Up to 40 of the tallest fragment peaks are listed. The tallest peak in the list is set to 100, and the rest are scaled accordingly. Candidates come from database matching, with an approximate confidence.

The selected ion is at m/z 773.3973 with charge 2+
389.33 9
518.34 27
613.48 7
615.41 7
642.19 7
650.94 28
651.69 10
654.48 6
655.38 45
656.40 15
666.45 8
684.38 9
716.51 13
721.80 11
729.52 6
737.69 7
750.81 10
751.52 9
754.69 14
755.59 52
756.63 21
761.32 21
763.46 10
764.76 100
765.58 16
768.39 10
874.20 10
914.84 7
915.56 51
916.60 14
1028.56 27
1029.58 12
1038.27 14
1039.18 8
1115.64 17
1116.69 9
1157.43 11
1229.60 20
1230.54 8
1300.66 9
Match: NMANSLFLHETIR (prob. 0.99)
Mods: none | Elemental formula: C67H108N20O20S | Theoretical neutral mass: 1544.7769 Da | Precursor error: +2.0 ppm | Intensity explained: 66% | Backbone bonds with an ion: 9 of 12 | Precursor neutral mass: 1544.780 Da
Interpreted peaks:
389.33 9 y(3)
518.34 27 y(4)
613.48 7 b(6)-H2O
615.41 7 y(10) 2+
642.19 7 n/a
650.94 28 y(11) 2+
651.69 10 n/a
654.48 6 n/a
655.38 45 y(5)
656.40 15 y(5) M+1
666.45 8 n/a
684.38 9 n/a
716.51 13 y(12) 2+
721.80 11 n/a
729.52 6 n/a
737.69 7 n/a
750.81 10 n/a
751.52 9 y(6)-NH3
754.69 14 n/a
755.59 52 n/a
756.63 21 n/a
761.32 21 b(7)-NH3
763.46 10 n/a
764.76 100 precursor-H2O 2+
765.58 16 n/a
768.39 10 y(6)
874.20 10 n/a
914.84 7 n/a
915.56 51 y(7)
916.60 14 y(7) M+1
1028.56 27 b(9) or y(8)
1029.58 12 n/a
1038.27 14 n/a
1039.18 8 n/a
1115.64 17 y(9)
1116.69 9 y(9) M+1
1157.43 11 b(10)
1229.60 20 y(10)
1230.54 8 y(10) M+1
1300.66 9 y(11)

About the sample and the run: The study's record names Bathymodiolus thermophilus and Bathymodiolus azoricus. The sample: material: gill tissue. Enzyme used for proteolysis: trypsin. Low-resolution MS/MS; allow 0.5 m/z on fragment masses.